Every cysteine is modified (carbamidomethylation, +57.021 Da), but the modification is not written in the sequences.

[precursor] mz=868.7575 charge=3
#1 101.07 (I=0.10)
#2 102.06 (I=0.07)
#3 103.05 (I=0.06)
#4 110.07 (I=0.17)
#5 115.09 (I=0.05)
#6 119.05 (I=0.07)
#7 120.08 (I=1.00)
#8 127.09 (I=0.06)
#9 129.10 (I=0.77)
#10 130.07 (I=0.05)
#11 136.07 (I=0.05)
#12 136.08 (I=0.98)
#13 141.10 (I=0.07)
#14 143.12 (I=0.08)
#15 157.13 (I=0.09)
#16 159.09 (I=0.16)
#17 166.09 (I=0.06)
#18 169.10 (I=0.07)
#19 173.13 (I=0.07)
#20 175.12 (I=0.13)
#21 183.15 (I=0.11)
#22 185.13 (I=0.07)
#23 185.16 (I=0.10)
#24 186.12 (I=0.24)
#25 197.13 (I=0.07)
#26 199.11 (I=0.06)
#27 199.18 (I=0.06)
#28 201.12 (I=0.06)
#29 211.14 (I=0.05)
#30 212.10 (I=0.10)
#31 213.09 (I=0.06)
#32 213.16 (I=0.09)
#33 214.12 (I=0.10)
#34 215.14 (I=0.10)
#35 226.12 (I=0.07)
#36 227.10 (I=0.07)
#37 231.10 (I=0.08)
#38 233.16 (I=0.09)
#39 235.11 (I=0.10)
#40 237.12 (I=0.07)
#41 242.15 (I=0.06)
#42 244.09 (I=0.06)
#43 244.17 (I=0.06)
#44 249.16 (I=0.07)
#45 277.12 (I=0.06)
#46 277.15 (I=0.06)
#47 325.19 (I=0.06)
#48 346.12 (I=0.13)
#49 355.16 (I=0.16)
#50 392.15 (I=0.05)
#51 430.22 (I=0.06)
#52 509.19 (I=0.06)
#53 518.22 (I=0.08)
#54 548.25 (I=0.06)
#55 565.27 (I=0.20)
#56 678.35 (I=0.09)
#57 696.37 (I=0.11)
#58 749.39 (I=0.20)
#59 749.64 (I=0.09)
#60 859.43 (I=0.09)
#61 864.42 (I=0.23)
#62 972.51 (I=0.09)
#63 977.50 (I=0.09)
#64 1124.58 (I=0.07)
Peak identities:
166.09  y1
565.27  y4
678.35  y5
749.39  y6
864.42  y7
977.50  y8
1124.58  y9
214.12  b2
696.37  b6
859.43  b7
430.22  b7++
972.51  b8
277.12  y2-NH3
392.15  y3-NH3
548.25  y4-NH3
325.19  b3-NH3
186.12  a2
157.13  internal AI-CO
185.13  internal AI
199.11  internal PE-CO
213.09  internal TE-H2O
227.10  internal PE
231.10  internal TE
244.09  internal DQ
249.16  internal YL-CO
277.15  internal YL
346.12  internal TED
355.16  internal PEQ
509.19  internal YTED
518.22  internal PEQY
101.07  imm. Q
102.06  imm. E
120.08  imm. F
136.08  imm. Y
Peptide call: NVKPEQYLYTEDFLDAIRDQF (99%)
Chemical formula: C119H174N28O38; Precursor mass error: -1.4 ppm; Cleavages seen: 11 of 20; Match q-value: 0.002; Measured neutral mass: 2603.251 Da; Termini: one end was not made by the enzyme

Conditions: Species of origin: Macrostomum lignano. Conditions of this sample: strain: DV1. The protease used was trypsin. Spectra were recorded on Q Exactive using HCD fragmentation.